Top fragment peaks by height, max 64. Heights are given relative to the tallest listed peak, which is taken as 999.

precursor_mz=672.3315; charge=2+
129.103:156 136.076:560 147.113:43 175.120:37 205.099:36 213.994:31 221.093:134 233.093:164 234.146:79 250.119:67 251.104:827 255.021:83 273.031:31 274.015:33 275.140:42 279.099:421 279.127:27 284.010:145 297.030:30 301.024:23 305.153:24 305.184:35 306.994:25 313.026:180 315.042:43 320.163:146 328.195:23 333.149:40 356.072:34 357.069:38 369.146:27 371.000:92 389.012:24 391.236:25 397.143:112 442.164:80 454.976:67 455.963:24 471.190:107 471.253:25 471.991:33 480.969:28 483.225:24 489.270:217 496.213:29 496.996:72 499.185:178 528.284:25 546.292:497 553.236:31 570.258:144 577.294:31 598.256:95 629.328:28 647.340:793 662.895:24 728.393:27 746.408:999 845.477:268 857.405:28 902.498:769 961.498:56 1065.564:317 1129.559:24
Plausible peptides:
1. N(deam)YYGVVTGPSASK (99%)
Elemental formula: C60H90N14O21; Calculated monoisotopic mass: 1342.6405 Da; Share of listed intensity explained: 79%; Bonds covered: 10 of 12; Source protein: BRO1 domain-containing protein BROX (BROX, Q5VW32); Residues the ladder does not order: N1-Y2, P9-S10
Explained peaks:
129.103 156 y1-H2O
136.076 560 imm Y
147.113 43 y1
175.120 37 none
205.099 36 none
213.994 31 none
221.093 134 int(YG)
233.093 164 none
234.146 79 y2
250.119 67 none
251.104 827 a2
255.021 83 none
273.031 31 none
274.015 33 none
275.140 42 none
279.099 421 b2
279.127 27 none
284.010 145 none
297.030 30 none
301.024 23 none
305.153 24 none
305.184 35 y3
306.994 25 none
313.026 180 none
315.042 43 none
320.163 146 int(YGV)
328.195 23 none
333.149 40 none
356.072 34 none
357.069 38 none
369.146 27 none
371.000 92 none
389.012 24 none
391.236 25 none
397.143 112 none
442.164 80 b3
454.976 67 none
455.963 24 none
471.190 107 a4
471.253 25 none
471.991 33 none
480.969 28 none
483.225 24 int(YYGV)
489.270 217 y5
496.213 29 none
496.996 72 none
499.185 178 b4
528.284 25 y6-H2O
546.292 497 y6
553.236 31 none
570.258 144 a5
577.294 31 none
598.256 95 b5
629.328 28 y7-H2O
647.340 793 y7
662.895 24 none
728.393 27 y8-H2O
746.408 999 y8
845.477 268 y9
857.405 28 none
902.498 769 y10
961.498 56 none
1065.564 317 y11
1129.559 24 none

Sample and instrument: The sample comes from Homo sapiens. Fragmentation: HCD.